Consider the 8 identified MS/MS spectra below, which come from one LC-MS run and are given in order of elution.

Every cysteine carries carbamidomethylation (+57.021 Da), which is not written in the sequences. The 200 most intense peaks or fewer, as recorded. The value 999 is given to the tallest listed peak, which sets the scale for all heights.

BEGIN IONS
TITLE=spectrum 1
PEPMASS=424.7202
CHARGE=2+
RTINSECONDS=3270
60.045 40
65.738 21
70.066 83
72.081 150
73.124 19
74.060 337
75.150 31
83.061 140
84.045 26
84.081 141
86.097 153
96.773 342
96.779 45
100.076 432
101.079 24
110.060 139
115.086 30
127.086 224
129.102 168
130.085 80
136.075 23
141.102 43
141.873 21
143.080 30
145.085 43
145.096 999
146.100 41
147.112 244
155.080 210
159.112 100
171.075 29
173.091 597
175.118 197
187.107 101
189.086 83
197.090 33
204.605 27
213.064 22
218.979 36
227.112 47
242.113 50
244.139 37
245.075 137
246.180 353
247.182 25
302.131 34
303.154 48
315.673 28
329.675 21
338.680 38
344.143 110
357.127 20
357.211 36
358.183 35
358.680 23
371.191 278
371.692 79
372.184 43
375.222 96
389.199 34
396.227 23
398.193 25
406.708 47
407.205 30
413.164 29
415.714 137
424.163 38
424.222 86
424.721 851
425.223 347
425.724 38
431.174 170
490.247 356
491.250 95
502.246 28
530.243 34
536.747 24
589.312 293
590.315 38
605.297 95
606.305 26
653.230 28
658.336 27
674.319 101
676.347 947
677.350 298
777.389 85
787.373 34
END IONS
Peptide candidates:
1. ATSVDEVK (confidence 99%)
Intensity explained: 70%
Annotation: 145.096 is a2, 676.347 is y6, 424.721 is p^2+, 173.091 is b2, 490.247 is y4, 246.180 is y2, 425.223 is p^2+ iso1, 74.060 is immonium T, 677.350 is y6 iso1, 589.312 is y5, 147.112 is y1, 155.080 is b2-H2O, 431.174 is int. SVDE, 129.102 is y1-H2O, 72.081 is immonium V, 84.081 is immonium K-NH3, 245.075 is int. DE, 415.714 is p-H2O^2+, 344.143 is int. VDE, 187.107 is int. SV, 159.112 is int. SV-CO, 375.222 is y3, 491.250 is y4 iso1, 777.389 is y7, 189.086 is int. TS, 130.085 is y1-NH3, 242.113 is b3-H2O, 146.100 is a2 iso1, 60.045 is immonium S, 338.680 is y6^2+, 590.315 is y5 iso1, 425.724 is p^2+ iso2, 357.211 is y3-H2O, 389.199 is y7^2+, 302.131 is int. SVD, 171.075 is int. TS-H2O, 658.336 is y6-H2O, 84.045 is immonium E-H2O, 247.182 is y2 iso1, 329.675 is y6-H2O^2+

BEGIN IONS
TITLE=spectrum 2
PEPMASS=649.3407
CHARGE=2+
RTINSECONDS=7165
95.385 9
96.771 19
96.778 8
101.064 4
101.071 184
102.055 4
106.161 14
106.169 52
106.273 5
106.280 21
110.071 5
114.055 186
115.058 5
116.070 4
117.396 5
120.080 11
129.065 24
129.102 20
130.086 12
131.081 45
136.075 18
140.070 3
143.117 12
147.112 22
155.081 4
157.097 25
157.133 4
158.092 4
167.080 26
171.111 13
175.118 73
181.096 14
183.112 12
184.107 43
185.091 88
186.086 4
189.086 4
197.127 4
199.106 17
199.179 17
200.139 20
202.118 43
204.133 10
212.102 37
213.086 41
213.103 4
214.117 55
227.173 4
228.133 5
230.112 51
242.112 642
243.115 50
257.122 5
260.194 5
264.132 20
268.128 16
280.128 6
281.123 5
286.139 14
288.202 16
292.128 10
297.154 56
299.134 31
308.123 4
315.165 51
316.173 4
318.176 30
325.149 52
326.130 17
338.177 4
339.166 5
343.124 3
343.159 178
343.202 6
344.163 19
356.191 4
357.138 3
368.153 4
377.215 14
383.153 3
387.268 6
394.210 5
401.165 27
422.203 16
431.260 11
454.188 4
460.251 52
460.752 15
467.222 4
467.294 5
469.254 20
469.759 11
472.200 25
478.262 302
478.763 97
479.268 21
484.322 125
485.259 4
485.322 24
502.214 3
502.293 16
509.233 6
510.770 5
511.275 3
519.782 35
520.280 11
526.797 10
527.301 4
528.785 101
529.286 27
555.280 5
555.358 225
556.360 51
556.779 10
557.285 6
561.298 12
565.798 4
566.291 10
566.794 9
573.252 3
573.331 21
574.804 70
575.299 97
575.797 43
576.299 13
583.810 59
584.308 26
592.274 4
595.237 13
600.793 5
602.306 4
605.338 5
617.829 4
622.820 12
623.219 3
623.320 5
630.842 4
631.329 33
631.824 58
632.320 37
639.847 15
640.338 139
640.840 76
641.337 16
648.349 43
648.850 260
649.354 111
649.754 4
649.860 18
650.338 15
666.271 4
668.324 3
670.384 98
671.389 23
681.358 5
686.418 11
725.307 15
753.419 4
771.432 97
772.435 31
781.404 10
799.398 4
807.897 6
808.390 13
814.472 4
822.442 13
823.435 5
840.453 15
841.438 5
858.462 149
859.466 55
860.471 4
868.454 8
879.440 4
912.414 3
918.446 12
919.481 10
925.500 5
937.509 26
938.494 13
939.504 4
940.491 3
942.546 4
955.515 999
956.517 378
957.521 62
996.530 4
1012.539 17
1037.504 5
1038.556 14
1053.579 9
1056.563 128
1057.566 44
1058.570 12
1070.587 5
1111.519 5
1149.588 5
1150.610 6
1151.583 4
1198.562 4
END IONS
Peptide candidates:
1. [Acetyl]-AQTPSTDAPVIR (confidence 99%)
Intensity explained: 74%
Annotation: 955.515 is y9, 242.112 is b2, 956.517 is y9 iso1, 478.262 is y9^2+, 555.358 is y5, 114.055 is b1, 101.071 is immonium Q, 343.159 is b3, 858.462 is y8, 640.338 is p-H2O^2+, 1056.563 is y10, 484.322 is y4, 528.785 is y10^2+, 670.384 is y6, 478.763 is y9^2+ iso1, 771.432 is y7, 185.091 is int. PS, 640.840 is p-H2O^2+ iso1, 175.118 is y1, 957.521 is y9 iso2, 583.810 is y11-H2O^2+, 859.466 is y8 iso1, 214.117 is a2, 325.149 is b3-H2O, 315.165 is a3, 556.360 is y5 iso1, 230.112 is int. QT, 243.115 is b2 iso1, 1057.566 is y10 iso1, 202.118 is int. QT-CO, 212.102 is int. QT-H2O, 519.782 is y10-H2O^2+, 772.435 is y7 iso1, 401.165 is int. PSTD, 529.286 is y10^2+ iso1, 937.509 is y9-H2O, 584.308 is y11-H2O^2+ iso1, 167.080 is int. PS-H2O, 157.097 is int. PS-CO, 472.200 is int. PSTDA, 485.322 is y4 iso1, 671.389 is y6 iso1, 479.268 is y9^2+ iso2, 469.254 is y9-H2O^2+, 344.163 is b3 iso1, 199.106 is int. TP, 326.130 is b3-NH3, 641.337 is p-H2O^2+ iso2, 422.203 is b4-H2O, 288.202 is y2, 268.128 is int. TPS-H2O, 725.307 is b7-H2O, 840.453 is y8-H2O, 181.096 is int. TP-H2O, 377.215 is y7-H2O^2+, 1038.556 is y10-H2O, 286.139 is int. TPS, 938.494 is y9-NH3, 171.111 is int. TP-CO, 1058.570 is y10 iso2, 469.759 is y9-H2O^2+ iso1, 520.280 is y10-H2O^2+ iso1, 387.268 is y3, 509.233 is b5-H2O, 467.294 is y4-NH3, 115.058 is b1 iso1, 841.438 is y8-NH3, 860.471 is y8 iso2, 213.103 is int. QT-H2O iso1, 753.419 is y7-H2O, 158.092 is y1-NH3, 197.127 is int. PV, 939.504 is y9-NH3 iso1, 189.086 is int. ST

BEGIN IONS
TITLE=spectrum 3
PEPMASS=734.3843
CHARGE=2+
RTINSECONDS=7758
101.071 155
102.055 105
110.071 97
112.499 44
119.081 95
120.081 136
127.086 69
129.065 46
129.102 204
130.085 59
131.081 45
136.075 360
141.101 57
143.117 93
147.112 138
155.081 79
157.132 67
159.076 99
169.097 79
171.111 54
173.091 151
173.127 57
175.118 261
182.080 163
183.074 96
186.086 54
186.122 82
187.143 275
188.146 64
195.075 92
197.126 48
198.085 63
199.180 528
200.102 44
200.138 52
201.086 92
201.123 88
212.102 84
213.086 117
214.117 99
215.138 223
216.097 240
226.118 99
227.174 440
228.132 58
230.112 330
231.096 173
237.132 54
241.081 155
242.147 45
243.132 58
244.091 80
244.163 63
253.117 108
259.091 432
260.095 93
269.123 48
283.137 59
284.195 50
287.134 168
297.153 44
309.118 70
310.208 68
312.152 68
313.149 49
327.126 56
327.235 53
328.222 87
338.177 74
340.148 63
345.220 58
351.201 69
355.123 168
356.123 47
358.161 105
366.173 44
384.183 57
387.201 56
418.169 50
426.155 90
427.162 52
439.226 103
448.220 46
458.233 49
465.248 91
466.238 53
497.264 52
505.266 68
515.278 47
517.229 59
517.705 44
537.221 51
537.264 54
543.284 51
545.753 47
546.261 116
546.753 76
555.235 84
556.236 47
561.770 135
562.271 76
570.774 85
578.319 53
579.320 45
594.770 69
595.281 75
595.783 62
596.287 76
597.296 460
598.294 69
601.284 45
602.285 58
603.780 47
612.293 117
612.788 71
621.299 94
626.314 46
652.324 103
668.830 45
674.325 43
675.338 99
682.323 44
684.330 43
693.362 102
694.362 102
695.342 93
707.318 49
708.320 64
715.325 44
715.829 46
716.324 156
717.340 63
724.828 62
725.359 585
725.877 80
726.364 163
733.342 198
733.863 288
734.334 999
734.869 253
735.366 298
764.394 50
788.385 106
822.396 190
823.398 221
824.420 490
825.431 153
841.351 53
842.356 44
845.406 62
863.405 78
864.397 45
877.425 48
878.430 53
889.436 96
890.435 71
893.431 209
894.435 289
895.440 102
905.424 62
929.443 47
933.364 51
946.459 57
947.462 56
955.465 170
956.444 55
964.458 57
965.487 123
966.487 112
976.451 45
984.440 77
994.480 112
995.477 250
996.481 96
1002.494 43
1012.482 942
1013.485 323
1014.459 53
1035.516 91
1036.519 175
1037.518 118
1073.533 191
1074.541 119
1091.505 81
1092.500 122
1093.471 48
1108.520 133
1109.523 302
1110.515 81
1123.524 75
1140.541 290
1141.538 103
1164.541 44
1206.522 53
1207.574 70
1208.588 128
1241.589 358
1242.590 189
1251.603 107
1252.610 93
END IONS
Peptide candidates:
1. LLTQGMVQGTTYR (confidence 99%)
Intensity explained: 30%
Annotation: 1012.482 is y9, 725.359 is y6, 199.180 is a2, 824.420 is y7, 597.296 is y5, 227.174 is b2, 136.075 is immonium Y, 1241.589 is y11, 1013.485 is y9 iso1, 1140.541 is y10, 175.118 is y1, 1242.590 is y11 iso1, 955.465 is y8, 287.134 is int. TQG, 726.364 is y6 iso1, 101.071 is immonium Q, 561.770 is y10-H2O^2+, 612.293 is y11-H2O^2+, 994.480 is y9-H2O, 1141.538 is y10 iso1, 439.226 is y3, 621.299 is y11^2+, 328.222 is b3, 570.774 is y10^2+, 562.271 is y10-H2O^2+ iso1, 1123.524 is y10-NH3, 338.177 is y2, 598.294 is y5 iso1, 310.208 is b3-H2O, 269.123 is int. TQG-H2O, 668.830 is y12-H2O^2+

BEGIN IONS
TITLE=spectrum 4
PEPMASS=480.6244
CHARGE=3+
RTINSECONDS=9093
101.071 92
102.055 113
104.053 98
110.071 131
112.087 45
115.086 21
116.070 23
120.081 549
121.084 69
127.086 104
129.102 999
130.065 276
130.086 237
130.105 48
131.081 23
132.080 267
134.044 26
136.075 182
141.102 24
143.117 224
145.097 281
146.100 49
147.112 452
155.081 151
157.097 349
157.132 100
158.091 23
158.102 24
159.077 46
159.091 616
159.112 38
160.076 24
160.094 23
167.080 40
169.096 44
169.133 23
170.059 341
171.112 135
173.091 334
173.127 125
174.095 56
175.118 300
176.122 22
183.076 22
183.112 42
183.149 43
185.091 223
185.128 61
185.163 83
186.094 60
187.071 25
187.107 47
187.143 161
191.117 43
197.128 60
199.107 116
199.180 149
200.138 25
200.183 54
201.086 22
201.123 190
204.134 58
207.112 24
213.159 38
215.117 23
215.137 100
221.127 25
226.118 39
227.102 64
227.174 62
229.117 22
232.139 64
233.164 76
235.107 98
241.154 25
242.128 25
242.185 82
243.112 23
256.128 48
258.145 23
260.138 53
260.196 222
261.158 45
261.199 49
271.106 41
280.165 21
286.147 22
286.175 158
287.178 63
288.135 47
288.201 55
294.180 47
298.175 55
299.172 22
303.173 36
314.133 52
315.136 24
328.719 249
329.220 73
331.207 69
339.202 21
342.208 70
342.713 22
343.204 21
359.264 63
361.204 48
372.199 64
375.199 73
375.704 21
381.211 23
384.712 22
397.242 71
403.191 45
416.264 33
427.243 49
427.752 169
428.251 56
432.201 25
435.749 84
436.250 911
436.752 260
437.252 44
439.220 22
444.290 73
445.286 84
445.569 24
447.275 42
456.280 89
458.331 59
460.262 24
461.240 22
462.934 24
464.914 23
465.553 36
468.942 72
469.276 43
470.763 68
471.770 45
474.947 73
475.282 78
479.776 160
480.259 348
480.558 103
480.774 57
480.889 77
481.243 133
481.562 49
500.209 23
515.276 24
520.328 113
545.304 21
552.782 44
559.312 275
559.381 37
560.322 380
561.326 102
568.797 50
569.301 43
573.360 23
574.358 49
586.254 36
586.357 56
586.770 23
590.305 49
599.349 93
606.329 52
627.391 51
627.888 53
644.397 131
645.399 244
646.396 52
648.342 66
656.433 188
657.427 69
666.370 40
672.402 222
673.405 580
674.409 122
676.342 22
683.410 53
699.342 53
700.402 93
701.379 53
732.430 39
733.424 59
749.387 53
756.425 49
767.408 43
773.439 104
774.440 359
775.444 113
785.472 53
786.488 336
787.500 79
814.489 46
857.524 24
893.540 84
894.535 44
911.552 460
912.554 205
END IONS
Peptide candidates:
1. WTLKPGTPTVVLK (confidence 99%)
Intensity explained: 23%
Annotation: 129.102 is y1-H2O, 159.091 is immonium W, 911.552 is y9, 147.112 is y1, 328.719 is y6^2+, 130.086 is y1-NH3, 260.196 is y2, 912.554 is y9 iso1, 656.433 is y6, 520.328 is y10^2+, 456.280 is y9^2+, 893.540 is y9-H2O, 242.185 is y2-H2O, 475.282 is p-NH3^3+ iso1, 474.947 is p-NH3^3+, 329.220 is y6^2+ iso1, 359.264 is y3, 458.331 is y4, 260.138 is a2, 627.888 is y12^2+ iso1, 627.391 is y12^2+, 261.199 is y2 iso1, 130.105 is y1-H2O iso1, 288.135 is b2, 767.408 is b7-NH3, 447.275 is y9-H2O^2+, 559.381 is y5, 160.094 is immonium W iso1

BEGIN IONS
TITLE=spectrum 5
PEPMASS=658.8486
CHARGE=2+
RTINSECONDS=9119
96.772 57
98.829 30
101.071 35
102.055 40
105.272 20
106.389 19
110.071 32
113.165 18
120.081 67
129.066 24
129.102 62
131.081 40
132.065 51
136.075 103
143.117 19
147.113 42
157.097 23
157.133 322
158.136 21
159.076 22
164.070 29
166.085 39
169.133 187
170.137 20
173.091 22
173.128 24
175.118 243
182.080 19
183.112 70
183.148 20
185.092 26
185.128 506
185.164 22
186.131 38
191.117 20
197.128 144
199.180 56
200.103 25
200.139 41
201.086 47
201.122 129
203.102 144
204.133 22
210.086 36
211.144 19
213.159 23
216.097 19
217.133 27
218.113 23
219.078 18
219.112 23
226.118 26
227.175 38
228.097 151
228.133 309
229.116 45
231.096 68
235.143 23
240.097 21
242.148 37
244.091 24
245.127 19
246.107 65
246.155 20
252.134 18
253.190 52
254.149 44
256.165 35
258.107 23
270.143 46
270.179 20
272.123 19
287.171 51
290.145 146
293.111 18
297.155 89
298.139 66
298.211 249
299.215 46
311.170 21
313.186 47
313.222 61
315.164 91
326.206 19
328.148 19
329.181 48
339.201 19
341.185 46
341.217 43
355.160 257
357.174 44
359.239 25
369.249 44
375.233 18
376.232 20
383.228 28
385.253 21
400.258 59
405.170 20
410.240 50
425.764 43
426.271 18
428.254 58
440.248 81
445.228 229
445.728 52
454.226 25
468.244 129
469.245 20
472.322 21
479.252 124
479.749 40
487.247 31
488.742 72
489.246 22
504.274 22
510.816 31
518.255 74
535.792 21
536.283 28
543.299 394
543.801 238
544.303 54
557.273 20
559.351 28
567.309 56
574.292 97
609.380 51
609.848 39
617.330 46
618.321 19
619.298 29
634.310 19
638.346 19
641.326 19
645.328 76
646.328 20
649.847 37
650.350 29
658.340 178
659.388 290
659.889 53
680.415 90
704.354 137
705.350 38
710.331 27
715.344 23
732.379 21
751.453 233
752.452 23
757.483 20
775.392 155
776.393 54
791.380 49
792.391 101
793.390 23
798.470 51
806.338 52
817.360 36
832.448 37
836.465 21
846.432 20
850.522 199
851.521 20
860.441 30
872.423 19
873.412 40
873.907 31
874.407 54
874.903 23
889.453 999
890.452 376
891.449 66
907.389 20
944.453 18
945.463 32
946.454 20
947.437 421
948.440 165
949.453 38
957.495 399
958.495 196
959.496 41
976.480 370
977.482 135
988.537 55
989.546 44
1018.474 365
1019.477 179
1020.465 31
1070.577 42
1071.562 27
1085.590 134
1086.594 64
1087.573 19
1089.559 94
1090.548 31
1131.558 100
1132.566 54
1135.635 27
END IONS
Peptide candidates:
1. AGVLSPFAGQVDR (confidence 99%)
Intensity explained: 26%
Annotation: 889.453 is y8, 890.452 is y8 iso1, 976.480 is y9, 228.133 is b3, 175.118 is y1, 445.228 is y8^2+, 290.145 is y2, 977.482 is y9 iso1, 792.391 is y7, 574.292 is y5, 1089.559 is y10, 645.328 is y6, 488.742 is y9^2+, 120.081 is immonium F, 891.449 is y8 iso2, 313.222 is a4, 445.728 is y8^2+ iso1, 410.240 is b5-H2O, 341.217 is b4, 200.139 is a3, 649.847 is p-H2O^2+, 101.071 is a2, 650.350 is p-H2O^2+ iso1, 536.283 is y10-H2O^2+, 1071.562 is y10-H2O, 129.066 is b2, 793.390 is y7 iso1, 489.246 is y9^2+ iso1, 646.328 is y6 iso1, 270.179 is int. GVL, 872.423 is y8-NH3

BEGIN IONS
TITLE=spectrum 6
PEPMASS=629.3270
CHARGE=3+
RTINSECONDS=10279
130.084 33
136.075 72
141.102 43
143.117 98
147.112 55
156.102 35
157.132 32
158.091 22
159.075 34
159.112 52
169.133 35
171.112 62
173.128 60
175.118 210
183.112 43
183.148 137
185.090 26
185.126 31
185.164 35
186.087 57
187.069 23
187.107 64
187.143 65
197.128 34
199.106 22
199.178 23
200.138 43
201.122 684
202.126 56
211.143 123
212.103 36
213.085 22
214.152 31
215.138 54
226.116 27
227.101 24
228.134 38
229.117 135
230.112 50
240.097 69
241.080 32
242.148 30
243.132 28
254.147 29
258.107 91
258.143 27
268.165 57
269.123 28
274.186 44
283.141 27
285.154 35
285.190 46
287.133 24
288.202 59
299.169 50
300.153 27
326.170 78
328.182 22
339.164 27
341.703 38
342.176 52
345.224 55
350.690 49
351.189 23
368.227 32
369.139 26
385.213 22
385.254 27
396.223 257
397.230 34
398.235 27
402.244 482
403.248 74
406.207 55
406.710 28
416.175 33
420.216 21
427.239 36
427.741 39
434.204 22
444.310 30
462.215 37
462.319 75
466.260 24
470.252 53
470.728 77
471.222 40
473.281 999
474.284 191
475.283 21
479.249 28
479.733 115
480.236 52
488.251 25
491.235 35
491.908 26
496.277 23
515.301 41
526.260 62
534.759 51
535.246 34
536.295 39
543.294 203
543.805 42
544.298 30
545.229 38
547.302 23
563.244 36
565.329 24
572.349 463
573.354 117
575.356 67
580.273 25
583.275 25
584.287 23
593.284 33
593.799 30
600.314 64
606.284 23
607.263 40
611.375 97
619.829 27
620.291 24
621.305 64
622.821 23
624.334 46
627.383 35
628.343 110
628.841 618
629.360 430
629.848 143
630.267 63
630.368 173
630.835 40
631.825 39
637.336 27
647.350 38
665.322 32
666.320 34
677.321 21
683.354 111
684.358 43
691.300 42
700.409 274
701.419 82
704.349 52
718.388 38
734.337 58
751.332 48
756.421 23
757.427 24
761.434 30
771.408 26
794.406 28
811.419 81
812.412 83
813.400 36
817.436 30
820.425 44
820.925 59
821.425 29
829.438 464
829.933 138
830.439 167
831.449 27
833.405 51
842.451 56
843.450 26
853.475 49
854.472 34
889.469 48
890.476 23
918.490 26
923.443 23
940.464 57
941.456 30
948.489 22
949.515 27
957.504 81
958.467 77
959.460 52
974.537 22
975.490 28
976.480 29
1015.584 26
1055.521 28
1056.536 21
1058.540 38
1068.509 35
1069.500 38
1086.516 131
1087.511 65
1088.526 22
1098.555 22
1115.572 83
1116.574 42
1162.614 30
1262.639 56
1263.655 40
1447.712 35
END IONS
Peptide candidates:
1. DIPLGQFGTQEQVAGAVR (confidence 99%)
Intensity explained: 51%
Annotation: 473.281 is y5, 201.122 is a2, 402.244 is y4, 829.438 is y8, 572.349 is y6, 700.409 is y7, 396.223 is int. PLGQ, 175.118 is y1, 543.294 is int. PLGQF, 474.284 is y5 iso1, 830.439 is y8 iso1, 183.148 is int. IP-CO, 229.117 is b2, 211.143 is int. IP, 573.354 is y6 iso1, 143.117 is int. LG-CO, 258.107 is int. QE, 1115.572 is y11, 812.412 is y8-NH3, 701.419 is y7 iso1, 957.504 is y9, 326.170 is b3, 403.248 is y4 iso1, 240.097 is int. QE-H2O, 600.314 is int. PLGQFG, 171.112 is int. LG, 820.925 is y16-NH3^2+, 186.087 is int. GQ, 268.165 is int. PLG, 1262.639 is y12, 202.126 is a2 iso1, 345.224 is y3, 470.252 is y9-H2O^2+, 299.169 is int. LGQ, 230.112 is int. TQ, 624.334 is b6, 820.425 is y16-H2O^2+, 274.186 is y2, 200.138 is int. QV-CO, 1116.574 is y11 iso1, 631.825 is y12^2+, 1058.540 is y10, 228.134 is int. QV, 212.103 is int. TQ-H2O, 1447.712 is y14, 159.075 is int. GT, 416.175 is int. GTQE, 544.298 is int. PLGQF iso1, 821.425 is y16-NH3^2+ iso1, 269.123 is int. GTQ-H2O, 831.449 is y8 iso2, 771.408 is b7, 287.133 is int. GTQ, 496.277 is b5, 622.821 is y12-H2O^2+, 1098.555 is y11-NH3, 385.213 is y4-NH3, 434.204 is int. QFGT, 158.091 is y1-NH3, 475.283 is y5 iso2

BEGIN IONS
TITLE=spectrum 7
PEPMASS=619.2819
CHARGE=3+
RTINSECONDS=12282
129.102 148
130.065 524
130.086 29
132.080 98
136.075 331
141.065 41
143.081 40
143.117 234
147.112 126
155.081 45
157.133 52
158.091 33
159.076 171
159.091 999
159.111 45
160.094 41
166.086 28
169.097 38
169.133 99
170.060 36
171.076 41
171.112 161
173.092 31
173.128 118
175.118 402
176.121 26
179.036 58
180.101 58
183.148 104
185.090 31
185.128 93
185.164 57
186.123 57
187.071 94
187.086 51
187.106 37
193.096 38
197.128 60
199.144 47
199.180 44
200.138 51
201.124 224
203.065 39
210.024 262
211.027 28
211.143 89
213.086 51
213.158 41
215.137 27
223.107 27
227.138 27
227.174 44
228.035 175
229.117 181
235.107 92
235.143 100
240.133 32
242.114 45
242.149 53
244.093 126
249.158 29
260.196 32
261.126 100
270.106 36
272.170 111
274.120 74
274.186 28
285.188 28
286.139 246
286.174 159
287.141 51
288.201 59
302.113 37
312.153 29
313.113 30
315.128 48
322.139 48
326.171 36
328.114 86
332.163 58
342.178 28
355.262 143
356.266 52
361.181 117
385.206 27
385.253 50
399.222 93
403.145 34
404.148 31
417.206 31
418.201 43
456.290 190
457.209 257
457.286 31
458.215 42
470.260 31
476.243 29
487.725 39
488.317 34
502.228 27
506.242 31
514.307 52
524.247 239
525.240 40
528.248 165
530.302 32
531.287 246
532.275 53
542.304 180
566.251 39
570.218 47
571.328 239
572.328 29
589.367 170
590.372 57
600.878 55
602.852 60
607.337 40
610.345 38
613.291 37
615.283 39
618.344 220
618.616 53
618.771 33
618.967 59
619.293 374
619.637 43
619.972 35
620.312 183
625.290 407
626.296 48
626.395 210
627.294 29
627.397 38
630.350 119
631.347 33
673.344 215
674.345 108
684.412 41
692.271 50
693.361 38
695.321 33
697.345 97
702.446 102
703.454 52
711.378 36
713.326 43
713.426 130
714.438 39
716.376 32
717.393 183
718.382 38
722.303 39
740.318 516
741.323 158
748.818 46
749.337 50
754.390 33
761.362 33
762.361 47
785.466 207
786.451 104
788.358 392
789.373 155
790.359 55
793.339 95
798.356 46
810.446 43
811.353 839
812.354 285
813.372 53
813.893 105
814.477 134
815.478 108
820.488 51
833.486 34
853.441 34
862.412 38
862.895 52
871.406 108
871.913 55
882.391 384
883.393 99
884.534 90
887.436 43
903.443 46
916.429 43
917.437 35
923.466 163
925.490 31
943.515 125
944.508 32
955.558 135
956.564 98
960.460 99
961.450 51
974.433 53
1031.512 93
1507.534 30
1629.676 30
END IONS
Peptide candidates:
1. LM[Oxidation]APLMDWAADTYGER (confidence 99%)
Intensity explained: 34%
Annotation: 159.091 is immonium W, 811.353 is y7, 740.318 is y6, 625.290 is y5, 175.118 is y1, 788.358 is b7, 882.391 is y8, 136.075 is immonium Y, 812.354 is y7 iso1, 457.209 is int. PLMD, 524.247 is y4, 673.344 is b6, 542.304 is b5, 741.323 is y6 iso1, 361.181 is y3, 674.345 is b6 iso1, 261.126 is b2, 883.393 is y8 iso1, 793.339 is y7-H2O, 197.128 is b2-CH4SO, 332.163 is b3, 974.433 is b8, 514.307 is a5, 322.139 is int. TYG, 626.296 is y5 iso1, 798.356 is y14^2+, 458.215 is int. PLMD iso1, 160.094 is immonium W iso1, 722.303 is y6-H2O, 158.091 is y1-NH3, 506.242 is y4-H2O, 627.294 is y5 iso2, 176.121 is y1 iso1

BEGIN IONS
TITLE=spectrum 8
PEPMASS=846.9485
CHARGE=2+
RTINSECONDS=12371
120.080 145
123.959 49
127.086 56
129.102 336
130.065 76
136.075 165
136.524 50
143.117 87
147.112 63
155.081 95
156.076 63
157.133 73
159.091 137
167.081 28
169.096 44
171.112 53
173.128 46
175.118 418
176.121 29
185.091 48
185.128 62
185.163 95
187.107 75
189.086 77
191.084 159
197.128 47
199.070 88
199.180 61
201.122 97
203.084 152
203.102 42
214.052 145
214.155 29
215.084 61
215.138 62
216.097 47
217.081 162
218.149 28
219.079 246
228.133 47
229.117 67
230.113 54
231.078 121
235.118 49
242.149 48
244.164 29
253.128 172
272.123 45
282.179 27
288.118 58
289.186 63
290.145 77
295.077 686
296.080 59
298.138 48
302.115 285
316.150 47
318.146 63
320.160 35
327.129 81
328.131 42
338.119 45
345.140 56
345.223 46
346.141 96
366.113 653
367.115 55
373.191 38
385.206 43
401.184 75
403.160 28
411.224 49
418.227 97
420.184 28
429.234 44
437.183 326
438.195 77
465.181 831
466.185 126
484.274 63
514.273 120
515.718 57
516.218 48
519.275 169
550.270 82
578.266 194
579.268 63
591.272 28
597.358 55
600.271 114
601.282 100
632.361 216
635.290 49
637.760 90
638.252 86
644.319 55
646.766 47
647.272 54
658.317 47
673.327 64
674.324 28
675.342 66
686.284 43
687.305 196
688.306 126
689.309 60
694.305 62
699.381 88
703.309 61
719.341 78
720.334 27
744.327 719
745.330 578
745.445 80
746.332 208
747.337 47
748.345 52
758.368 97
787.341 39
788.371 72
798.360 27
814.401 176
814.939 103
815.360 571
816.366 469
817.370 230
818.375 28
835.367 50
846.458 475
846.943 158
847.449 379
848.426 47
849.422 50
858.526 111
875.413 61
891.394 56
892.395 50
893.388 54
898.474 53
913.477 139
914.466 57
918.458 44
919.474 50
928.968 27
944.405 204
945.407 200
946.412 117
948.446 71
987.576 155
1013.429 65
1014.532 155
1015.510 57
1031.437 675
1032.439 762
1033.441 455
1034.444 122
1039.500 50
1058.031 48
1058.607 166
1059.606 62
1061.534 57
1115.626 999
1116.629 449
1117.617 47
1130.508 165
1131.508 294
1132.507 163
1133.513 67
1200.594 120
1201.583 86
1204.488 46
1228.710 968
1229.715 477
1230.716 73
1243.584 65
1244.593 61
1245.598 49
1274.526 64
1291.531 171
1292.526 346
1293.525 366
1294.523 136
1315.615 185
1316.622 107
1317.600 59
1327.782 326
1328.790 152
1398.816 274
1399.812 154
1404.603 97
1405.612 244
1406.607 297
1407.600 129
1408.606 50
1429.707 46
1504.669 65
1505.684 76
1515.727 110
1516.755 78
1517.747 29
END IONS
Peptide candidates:
1. M[Oxidation]M[Oxidation]AVLGAELILTEAAK (confidence 99%)
Intensity explained: 34%
Annotation: 1115.626 is y11, 1228.710 is y12, 465.181 is b4, 295.077 is b2, 366.113 is b3, 1229.715 is y12 iso1, 1116.629 is y11 iso1, 129.102 is y1-H2O, 1327.782 is y13, 302.115 is b3-CH4SO, 1398.816 is y14, 632.361 is y6, 578.266 is b5, 519.275 is y5, 1058.607 is y10, 846.943 is p^2+, 987.576 is y9, 1399.812 is y14 iso1, 1328.790 is y13 iso1, 466.185 is b4 iso1, 231.078 is b2-CH4SO, 858.526 is y8, 418.227 is y4, 201.122 is y2-NH3, 550.270 is a5, 745.445 is y7, 401.184 is b4-CH4SO, 1230.716 is y12 iso2, 948.446 is b9, 579.268 is b5 iso1, 318.146 is int. M[Oxidation]AV, 147.112 is y1, 289.186 is y3, 1059.606 is y10 iso1, 296.080 is b2 iso1, 1061.534 is b10, 367.115 is b3 iso1, 835.367 is b8, 635.290 is b6, 242.149 is int. LGA, 338.119 is a3, 272.123 is int. EAA, 218.149 is y2

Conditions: Experimental condition: organism: Synechococcus; treatment: cyanophage infection. The protein sample was treated with trypsin for digestion. Acquisition: HCD on Q Exactive.